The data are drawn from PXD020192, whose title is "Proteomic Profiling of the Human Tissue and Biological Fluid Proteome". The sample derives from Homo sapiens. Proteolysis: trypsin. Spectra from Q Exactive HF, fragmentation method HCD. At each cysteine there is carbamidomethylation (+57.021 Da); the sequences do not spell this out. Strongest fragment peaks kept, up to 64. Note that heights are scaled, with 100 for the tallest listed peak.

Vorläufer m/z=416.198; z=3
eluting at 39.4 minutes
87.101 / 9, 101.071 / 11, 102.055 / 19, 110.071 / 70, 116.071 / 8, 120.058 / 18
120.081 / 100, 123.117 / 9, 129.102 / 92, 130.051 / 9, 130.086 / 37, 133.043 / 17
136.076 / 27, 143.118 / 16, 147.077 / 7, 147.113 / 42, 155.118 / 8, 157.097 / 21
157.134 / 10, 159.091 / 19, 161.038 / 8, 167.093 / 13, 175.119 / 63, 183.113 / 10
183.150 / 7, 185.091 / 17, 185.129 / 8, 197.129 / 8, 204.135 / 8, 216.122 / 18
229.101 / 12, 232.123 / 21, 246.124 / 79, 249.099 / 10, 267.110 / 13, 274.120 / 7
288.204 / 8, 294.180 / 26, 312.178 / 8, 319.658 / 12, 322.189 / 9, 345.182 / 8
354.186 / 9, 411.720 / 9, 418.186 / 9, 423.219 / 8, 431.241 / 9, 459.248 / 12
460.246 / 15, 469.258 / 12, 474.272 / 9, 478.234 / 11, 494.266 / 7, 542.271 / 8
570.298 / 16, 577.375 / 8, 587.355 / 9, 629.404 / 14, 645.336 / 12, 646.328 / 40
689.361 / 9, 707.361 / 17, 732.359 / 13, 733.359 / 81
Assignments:
175.119: y1 +R
322.189: y2 +F
469.258: y3 +F
570.298: y4 +T
707.361: y5 +H
354.186: y5^2
274.120: b2 +CI
689.361: y5-H2O
345.182: y5-H2O^2
478.234: y7-H2O^2
133.043: a1
246.124: a2
102.055: imm(E)
110.071: imm(H)
120.081: imm(F)
Top hit: CIEHHTFFR (confidence 0.99)
Modifications: only the fixed ones
Elemental formula: C56H79N17O14S
Cleavages seen: 6 of 8
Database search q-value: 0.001
Specificity: one end was not made by the enzyme
Stretches of unproven order: C1-I2, E3-H4